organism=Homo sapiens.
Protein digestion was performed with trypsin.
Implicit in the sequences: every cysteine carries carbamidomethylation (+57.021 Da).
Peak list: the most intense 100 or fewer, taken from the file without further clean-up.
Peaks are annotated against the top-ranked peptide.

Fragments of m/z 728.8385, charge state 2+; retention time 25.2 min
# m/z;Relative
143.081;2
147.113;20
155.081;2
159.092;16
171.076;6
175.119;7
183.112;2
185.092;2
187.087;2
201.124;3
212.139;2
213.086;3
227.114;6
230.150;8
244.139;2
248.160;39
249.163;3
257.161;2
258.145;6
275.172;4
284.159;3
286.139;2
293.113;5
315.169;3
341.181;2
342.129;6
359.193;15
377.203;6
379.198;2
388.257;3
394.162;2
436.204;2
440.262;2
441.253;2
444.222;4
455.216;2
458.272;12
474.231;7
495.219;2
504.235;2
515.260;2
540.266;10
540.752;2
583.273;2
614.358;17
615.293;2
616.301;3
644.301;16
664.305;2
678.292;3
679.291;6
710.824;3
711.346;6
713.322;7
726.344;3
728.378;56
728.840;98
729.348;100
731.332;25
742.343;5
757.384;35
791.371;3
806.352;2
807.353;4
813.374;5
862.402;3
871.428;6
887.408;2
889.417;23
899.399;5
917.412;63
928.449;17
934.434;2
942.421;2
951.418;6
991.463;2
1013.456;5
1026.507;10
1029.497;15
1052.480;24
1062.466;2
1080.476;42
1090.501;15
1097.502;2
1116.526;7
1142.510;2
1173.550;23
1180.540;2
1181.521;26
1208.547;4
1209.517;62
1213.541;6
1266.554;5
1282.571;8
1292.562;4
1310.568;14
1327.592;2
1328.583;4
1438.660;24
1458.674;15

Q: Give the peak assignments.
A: 147.11 (y1) | 248.16 (y2) | 377.20 (y3) | 540.27 (y4) | 726.34 (y5) | 813.37 (y6) | 942.42 (y7) | 1013.46 (y8) | 1142.51 (y9) | 1213.54 (y10) | 244.14 (b2) | 444.22 (b4) | 515.26 (b5) | 644.30 (b6) | 731.33 (b7) | 917.41 (b8) | 1080.48 (b9) | 1209.52 (b10) | 1310.57 (b11) | 230.15 (y2-H2O) | 359.19 (y3-H2O) | 227.11 (b2-NH3) | 713.32 (b7-H2O) | 899.40 (b8-H2O) | 1062.47 (b9-H2O) | 1292.56 (b11-H2O) | 616.30 (a6) | 889.42 (a8) | 1052.48 (a9) | 1181.52 (a10) | 1282.57 (a11) | 728.84 (p^2+) | 293.11 (internal-YQ[Deamidated]) | 394.16 (internal-YQ[Deamidated]T) | 159.09 (imm. W) | 249.16 (y2 iso1) | 729.35 (p^2+ iso1)

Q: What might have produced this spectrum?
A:
#1 SRAEAESWYQ[Deamidated]TK | confident

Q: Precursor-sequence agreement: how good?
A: Calculated m/z: 728.8388; error: -0.4 ppm.

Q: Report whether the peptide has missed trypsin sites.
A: Missed cleavages: 1; C-terminal to R2.

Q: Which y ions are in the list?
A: y1, y2, y3, y4, y5, y6, y7, y8, y9 and y10.